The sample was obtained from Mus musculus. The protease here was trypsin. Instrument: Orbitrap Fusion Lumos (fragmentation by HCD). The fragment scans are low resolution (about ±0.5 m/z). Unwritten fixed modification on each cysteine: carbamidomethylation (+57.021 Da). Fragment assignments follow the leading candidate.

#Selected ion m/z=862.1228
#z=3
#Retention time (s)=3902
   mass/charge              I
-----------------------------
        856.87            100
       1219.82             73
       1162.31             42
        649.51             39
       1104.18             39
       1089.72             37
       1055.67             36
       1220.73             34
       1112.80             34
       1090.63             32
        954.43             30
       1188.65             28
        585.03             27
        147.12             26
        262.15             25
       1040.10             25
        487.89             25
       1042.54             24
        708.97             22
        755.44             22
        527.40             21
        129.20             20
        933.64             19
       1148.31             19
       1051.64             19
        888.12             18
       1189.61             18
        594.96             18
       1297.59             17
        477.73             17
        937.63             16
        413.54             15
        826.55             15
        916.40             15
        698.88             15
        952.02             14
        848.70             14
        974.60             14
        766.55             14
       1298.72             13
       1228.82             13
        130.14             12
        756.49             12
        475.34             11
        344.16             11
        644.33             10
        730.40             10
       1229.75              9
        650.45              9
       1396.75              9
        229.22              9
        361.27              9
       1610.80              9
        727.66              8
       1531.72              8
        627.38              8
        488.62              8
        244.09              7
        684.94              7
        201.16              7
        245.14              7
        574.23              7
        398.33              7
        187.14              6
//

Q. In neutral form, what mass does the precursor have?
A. Applying (m/z − 1.00728) × 3 yields 2583.347 Da.

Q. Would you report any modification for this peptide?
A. No, there is none to report.

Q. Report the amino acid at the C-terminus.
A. K, that is, lysine.

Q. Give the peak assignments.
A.
147.12,y1
262.15,y2
361.27,y3
475.34,y4
574.23,y5
730.40,y6
974.60,y8
487.89,y8^2+
1089.72,y9
1188.65,y10
594.96,y10^2+
644.33,y11^2+
708.97,y12^2+
1531.72,y13
766.55,y13^2+
398.33,b3
627.38,b5
755.44,b6
826.55,b7
954.43,b8
477.73,b8^2+
527.40,b9^2+
585.03,b10^2+
1297.59,b11
649.51,b11^2+
1396.75,b12
698.88,b12^2+
1610.80,b14
1055.67,b18^2+
1112.80,b19^2+
1162.31,b20^2+
1219.82,b21^2+
244.09,y2-H2O
344.16,y3-NH3
129.20,a1 or y1-H2O
756.49,b6 iso1
1090.63,y9 iso1
1189.61,y10 iso1
1298.72,b11 iso1

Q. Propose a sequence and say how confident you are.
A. RLQQTQAQVDEVVDIMRVNVDK
Confidence in the match: 99%

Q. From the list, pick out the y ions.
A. y1, y2, y3, y4, y5, y6, y8, y9, y10, y11, y12 and y13.

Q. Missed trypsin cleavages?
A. The peptide has 2, after R1 and R17.